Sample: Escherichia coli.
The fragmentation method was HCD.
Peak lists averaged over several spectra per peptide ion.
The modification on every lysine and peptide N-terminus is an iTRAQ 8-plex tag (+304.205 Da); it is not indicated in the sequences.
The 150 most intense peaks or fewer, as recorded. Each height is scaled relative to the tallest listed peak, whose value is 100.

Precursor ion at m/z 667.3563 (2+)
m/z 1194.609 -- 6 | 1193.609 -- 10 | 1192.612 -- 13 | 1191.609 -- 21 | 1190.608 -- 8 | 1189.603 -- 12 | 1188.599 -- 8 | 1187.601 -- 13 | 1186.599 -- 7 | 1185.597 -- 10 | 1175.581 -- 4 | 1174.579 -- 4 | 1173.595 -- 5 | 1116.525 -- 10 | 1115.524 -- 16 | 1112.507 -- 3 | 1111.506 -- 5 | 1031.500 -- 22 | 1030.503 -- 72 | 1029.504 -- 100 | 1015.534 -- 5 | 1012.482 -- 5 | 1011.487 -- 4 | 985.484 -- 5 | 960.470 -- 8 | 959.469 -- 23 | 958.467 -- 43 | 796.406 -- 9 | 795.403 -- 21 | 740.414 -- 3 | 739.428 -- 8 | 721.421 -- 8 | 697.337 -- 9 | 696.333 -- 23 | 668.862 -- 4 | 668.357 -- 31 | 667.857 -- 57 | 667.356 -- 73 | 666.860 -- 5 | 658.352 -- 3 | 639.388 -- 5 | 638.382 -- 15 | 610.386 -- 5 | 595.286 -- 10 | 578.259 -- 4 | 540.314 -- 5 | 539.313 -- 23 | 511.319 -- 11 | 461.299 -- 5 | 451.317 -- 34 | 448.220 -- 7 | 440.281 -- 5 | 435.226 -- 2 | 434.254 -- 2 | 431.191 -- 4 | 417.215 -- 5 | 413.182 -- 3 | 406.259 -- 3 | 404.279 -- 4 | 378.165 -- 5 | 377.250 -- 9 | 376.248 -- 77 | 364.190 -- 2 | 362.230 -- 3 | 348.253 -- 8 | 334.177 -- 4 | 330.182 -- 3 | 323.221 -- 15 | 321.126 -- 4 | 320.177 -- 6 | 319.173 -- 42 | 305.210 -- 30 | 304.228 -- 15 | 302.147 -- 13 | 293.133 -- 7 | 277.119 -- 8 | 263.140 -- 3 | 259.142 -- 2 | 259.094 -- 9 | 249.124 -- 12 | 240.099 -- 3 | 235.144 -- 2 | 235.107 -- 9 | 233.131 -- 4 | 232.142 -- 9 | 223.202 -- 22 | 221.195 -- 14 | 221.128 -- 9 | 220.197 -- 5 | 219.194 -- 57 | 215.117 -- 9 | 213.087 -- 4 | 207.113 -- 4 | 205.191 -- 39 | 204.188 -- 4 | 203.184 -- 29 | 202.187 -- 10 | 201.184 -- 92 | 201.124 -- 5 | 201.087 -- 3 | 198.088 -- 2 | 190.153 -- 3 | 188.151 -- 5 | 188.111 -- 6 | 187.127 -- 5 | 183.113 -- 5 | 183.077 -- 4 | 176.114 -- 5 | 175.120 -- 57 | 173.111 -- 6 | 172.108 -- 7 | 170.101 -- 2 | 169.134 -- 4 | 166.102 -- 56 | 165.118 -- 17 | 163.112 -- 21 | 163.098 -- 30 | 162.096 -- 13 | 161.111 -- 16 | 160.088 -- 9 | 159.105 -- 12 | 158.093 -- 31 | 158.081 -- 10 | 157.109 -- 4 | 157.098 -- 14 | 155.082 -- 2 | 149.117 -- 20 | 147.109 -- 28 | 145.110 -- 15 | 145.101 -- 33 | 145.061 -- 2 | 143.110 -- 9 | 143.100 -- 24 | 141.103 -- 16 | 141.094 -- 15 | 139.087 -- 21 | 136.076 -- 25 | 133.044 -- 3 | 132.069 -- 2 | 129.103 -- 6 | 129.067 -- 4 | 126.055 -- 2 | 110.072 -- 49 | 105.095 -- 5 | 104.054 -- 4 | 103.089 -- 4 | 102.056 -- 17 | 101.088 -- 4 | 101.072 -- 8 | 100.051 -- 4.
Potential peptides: {"AYVTFESGR": 0.99}
Molecular formula: C53[13C]7H92N15[15N]O18
Matched intensity: 36%
From protein: Tol-Pal system protein TolB (tolB, P0A855)
Residues: 215-223
Residues the ladder does not order: none
Peak labels:
m/z 102.06: imm(E)
m/z 136.08: imm(Y)
m/z 157.11: y1-18
m/z 158.09: y1-17
m/z 175.12: y1
m/z 215.12: y2-17
m/z 232.14: y2
m/z 302.15: y3-17
m/z 305.21: whole tag
m/z 319.17: y3
m/z 320.18: y3+i
m/z 348.25: a1
m/z 364.19: int YVT
m/z 376.25: b1
m/z 377.25: b1+i
m/z 378.17: int TFE
m/z 431.19: y4-17
m/z 448.22: y4
m/z 511.32: a2
m/z 539.31: b2
m/z 540.31: b2+i
m/z 578.26: y5-17
m/z 595.29: y5
m/z 610.39: a3
m/z 638.38: b3
m/z 639.39: b3+i
m/z 658.35: parent-18^2
m/z 667.36: parent^2
m/z 667.86: parent^2+i
m/z 668.36: parent^2+2i
m/z 668.86: parent^2+3i
m/z 696.33: y6
m/z 697.34: y6+i
m/z 721.42: b4-18
m/z 739.43: b4
m/z 795.40: y7
m/z 796.41: y7+i
m/z 958.47: y8
m/z 959.47: y8+i
m/z 960.47: y8+2i
m/z 1015.53: b6